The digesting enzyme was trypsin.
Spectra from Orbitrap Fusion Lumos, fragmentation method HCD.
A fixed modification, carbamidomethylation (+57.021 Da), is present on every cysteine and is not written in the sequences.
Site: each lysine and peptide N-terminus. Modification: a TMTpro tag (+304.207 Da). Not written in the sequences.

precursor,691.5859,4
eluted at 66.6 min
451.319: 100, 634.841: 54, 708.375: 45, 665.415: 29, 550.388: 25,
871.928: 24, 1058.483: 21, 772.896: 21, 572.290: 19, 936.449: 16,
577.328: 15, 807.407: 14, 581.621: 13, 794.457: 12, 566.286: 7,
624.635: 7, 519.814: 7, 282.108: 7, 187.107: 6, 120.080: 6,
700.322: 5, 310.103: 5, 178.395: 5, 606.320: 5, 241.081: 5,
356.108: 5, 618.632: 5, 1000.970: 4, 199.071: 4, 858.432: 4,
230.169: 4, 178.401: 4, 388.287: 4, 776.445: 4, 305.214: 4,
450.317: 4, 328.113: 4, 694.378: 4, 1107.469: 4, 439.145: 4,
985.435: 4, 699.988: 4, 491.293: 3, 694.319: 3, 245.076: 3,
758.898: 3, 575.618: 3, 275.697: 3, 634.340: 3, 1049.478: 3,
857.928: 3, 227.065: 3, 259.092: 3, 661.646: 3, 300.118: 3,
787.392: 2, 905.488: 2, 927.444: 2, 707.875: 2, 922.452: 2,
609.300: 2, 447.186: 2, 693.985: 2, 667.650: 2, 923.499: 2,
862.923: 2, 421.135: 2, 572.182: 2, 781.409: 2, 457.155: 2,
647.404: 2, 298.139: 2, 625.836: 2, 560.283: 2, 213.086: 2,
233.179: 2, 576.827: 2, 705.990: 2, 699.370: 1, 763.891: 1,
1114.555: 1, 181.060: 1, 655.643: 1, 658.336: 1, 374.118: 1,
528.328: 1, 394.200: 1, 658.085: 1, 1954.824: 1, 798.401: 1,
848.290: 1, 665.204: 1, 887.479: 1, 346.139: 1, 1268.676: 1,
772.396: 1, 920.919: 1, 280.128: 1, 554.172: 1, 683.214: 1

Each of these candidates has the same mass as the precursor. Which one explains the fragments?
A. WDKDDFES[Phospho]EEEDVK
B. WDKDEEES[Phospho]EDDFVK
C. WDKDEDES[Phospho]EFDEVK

Answer A: WDKDDFES[Phospho]EEEDVK. Ion types: b and y; matched: 17 for A, 8 for B and 12 for C.

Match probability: 99%
Assigned peaks: y1 451.319 | b5^2 634.841 | b6^2 708.375 | y3 665.415 | y2 550.388 | b9-98^2 871.928 | b12-98^2 1058.483 | b7^2 772.896 | b10-98^2 936.449 | b4^2 577.328 | b8-98^2 807.407 | y4 794.457 | b3^2 519.814 | imm. F 120.080 | b2 606.320 | int. EE-18 241.081 | int. EED-18 356.108 | b11-98^2 1000.970 | y4-18 776.445 | whole tag 305.214 | b12^2 1107.469 | b10^2 985.435 | b1 491.293 | int. ED 245.076 | y2^2 275.697 | int. ED-18 227.065 | int. EE 259.092 | y5-18 905.488 | y5 923.499 | y3-18 647.404 | b5-18^2 625.836 | b6-18^2 699.370 | b7-18^2 763.891 | int. EED 374.118 | b5 1268.676 | b9^2 920.919